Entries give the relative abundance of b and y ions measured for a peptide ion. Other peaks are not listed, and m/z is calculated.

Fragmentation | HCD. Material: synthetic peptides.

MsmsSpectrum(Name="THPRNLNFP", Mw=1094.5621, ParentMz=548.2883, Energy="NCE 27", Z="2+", mz_values=np.array([857.463,239.114,490.757,417.222,833.438,116.071,980.506,263.139,497.764,719.395]), intensity_values=np.array([100,72,31,30,21,17,15,12,4,2]), ann=["y7","b2","b8^2","b7^2","b7","y1","b8","y2","y8^2","b6"])

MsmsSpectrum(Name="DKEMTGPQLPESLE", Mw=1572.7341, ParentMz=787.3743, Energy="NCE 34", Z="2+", mz_values=np.array([574.272,148.060,261.145,1000.477,887.393,244.129,373.172,687.356,605.260,348.177,504.212,662.281,912.467,1313.604,1226.572,477.219,500.742,1070.536]), intensity_values=np.array([100,67,40,34,19,13,13,12,12,11,11,9,7,6,5,4,4,3]), ann=["y5","y1","y2","b9","b8","b2","b3","y6","b5","y3","b4","b6","y8","b12","b11","y4","b9^2","y10"])

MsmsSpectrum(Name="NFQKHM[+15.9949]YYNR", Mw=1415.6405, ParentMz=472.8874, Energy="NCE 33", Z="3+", mz_values=np.array([175.119,615.289,452.225,450.195,514.243,762.324,651.806,899.383,578.272,289.162,390.177]), intensity_values=np.array([100,87,79,70,54,43,38,34,33,24,13]), ann=["y1","y4","y3","y6^2","y7^2","y5","y9^2","y6","y8^2","y2","b3"])

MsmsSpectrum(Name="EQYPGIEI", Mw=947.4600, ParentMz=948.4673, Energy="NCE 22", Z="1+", mz_values=np.array([528.303,691.366,688.330,817.373,421.172,258.108]), intensity_values=np.array([100,24,22,12,4,2]), ann=["y5","y6","b6","b7","b3","b2"])

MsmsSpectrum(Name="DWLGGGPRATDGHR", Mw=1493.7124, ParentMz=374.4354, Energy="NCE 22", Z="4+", mz_values=np.array([540.768,512.258,360.848,398.543,302.114,483.747,341.841,369.199,455.236,185.103,322.834,175.119,455.730,597.310,156.593,312.178,656.311,242.617,303.827,415.198,293.141,585.274]), intensity_values=np.array([100,38,31,19,18,9,9,9,7,7,5,4,2,2,2,1,1,1,1,1,1,1]), ann=["y11^2","y10^2","y11^3","y12^3","b2","y9^2","y10^3","y3","y8^2","y3^2","y9^3","y1","b9^2","y12^2","y2^2","y2","y6","y4^2","y8^3","b3","y5^2","y5"])

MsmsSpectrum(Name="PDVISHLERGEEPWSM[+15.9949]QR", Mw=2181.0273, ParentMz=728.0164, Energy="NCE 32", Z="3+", mz_values=np.array([879.405,213.087,312.155,935.947,1042.995,835.889,985.481,767.359,820.377,681.836,646.296,175.119,710.817,410.692,425.239,823.402,723.324,524.283,512.271,537.245]), intensity_values=np.array([100,95,82,43,31,30,26,19,18,16,10,10,9,9,4,4,4,3,3,2]), ann=["y14^2","b2","b3","y15^2","y17^2","y13^2","y16^2","y12^2","y6","b12^2","y10^2","y1","y11^2","y6^2","b4","b14^2","y5","b9^2","b5","y4"])

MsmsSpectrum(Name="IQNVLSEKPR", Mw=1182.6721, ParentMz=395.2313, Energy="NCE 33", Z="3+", mz_values=np.array([616.341,729.425,272.172,400.267,529.309,365.216,828.494,308.674,242.150,175.119,356.193,414.751,471.772,455.261,942.537,535.801,265.158,200.637,568.345,136.589,505.287,784.420]), intensity_values=np.array([100,77,32,30,22,21,15,14,13,11,8,6,6,4,4,3,1,1,1,1,1,1]), ann=["y5","y6","y2","y3","y4","y6^2","y7","y5^2","b2","y1","b3","y7^2","y8^2","b4","y8","y9^2","y4^2","y3^2","b5","y2^2","b9^2","b7"])

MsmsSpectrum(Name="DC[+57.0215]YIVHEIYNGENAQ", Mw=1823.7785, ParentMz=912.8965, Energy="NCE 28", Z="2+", mz_values=np.array([147.076,1030.466,1193.530,917.382,839.862,218.114,439.128,552.212,788.340,276.065,1307.573,682.801,795.327,332.156,651.281]), intensity_values=np.array([100,68,36,36,34,27,24,20,19,18,15,13,11,10,9]), ann=["y1","b8","b9","b7","b14^2","y2","b3","b4","b6","b2","b10","b11^2","y7","y3","b5"])